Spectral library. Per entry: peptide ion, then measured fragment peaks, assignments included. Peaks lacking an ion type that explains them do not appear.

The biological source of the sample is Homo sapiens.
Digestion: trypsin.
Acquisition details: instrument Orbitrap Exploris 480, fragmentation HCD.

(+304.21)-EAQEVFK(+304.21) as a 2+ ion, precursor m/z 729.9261
305.214	24 tag ion
329.145	5 int. AQE
406.261	15 a(1)
434.256	58 b(1)
451.319	57 y(1)
477.298	6 a(2)
505.293	30 b(2)
598.387	70 y(2)
605.356	10 a(3)
633.351	39 b(3)
697.455	38 y(3)
720.919	5 precursor-H2O^2
721.419	5 precursor-H2O^2 M+1
734.399	17 a(4)
762.393	100 b(4)
826.497	24 y(4)
833.467	17 a(5)
861.461	80 b(5)
937.529	6 y(5)-NH3
954.556	15 y(5)
980.536	8 a(6)
1008.529	37 b(6)
1025.594	30 y(6)
Match probability: 99%

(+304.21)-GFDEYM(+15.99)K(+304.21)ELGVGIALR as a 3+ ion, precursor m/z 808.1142
120.080	15 immonium F
136.075	23 immonium Y
175.118	33 y(1)
305.214	21 tag ion
359.239	6 y(3)
362.235	7 b(1)
529.345	10 y(5)
624.330	26 b(3)
685.434	17 y(7)
753.372	18 b(4)
786.780	100 precursor-CH4SO^3
798.517	19 y(8)
888.439	25 a(5)
916.435	10 b(5)
927.560	11 y(9)
Match probability: 99%